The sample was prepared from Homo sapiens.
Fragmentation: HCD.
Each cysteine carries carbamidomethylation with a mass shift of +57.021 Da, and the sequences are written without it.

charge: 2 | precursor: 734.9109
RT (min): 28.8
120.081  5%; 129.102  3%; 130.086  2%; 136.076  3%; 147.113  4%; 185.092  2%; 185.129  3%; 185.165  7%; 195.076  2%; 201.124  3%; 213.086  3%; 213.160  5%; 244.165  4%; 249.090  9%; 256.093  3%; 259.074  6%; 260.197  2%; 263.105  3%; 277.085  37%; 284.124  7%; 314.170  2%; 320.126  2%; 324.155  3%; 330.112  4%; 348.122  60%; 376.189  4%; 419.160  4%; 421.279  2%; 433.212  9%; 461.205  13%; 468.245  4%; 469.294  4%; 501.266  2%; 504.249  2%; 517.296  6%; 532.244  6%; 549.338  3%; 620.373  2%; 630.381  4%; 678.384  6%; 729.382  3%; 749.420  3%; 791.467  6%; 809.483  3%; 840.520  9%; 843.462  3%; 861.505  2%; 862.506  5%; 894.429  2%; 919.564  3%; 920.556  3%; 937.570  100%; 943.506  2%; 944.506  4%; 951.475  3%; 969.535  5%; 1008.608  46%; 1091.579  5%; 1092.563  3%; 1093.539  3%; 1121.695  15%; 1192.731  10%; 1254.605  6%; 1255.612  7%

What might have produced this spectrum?
M[Oxidation]EAIAPPLLQELK
How sure: 0.99

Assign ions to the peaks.
129.102 is y1-H2O, 130.086 is y1-NH3, 147.113 is y1, 185.129 is internal AI, 213.086 is b2-CH4SO, 249.090 is a2, 259.074 is b2-H2O, 260.197 is y2, 277.085 is b2, 284.124 is b3-CH4SO, 314.170 is internal EAI, 320.126 is a3, 330.112 is b3-H2O, 348.122 is b3, 421.279 is internal PPLL, 433.212 is a4, 461.205 is b4, 468.245 is b5-CH4SO, 469.294 is y8++, 504.249 is a5, 517.296 is y4, 532.244 is b5, 549.338 is internal PPLLQ, 630.381 is y5, 678.384 is internal PPLLQE, 840.520 is y7, 919.564 is y8-H2O, 937.570 is y8, 1008.608 is y9, 1121.695 is y10, 1192.731 is y11

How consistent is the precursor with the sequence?
We calculate m/z 734.9076, so the error is +4.5 ppm.

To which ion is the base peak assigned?
Peak at m/z 937.570, assigned y8: the last 8 residues (PPLLQELK), charge 1+.

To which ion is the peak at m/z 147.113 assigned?
m/z 147.113, ion y1, the last residue (K), charge 1+.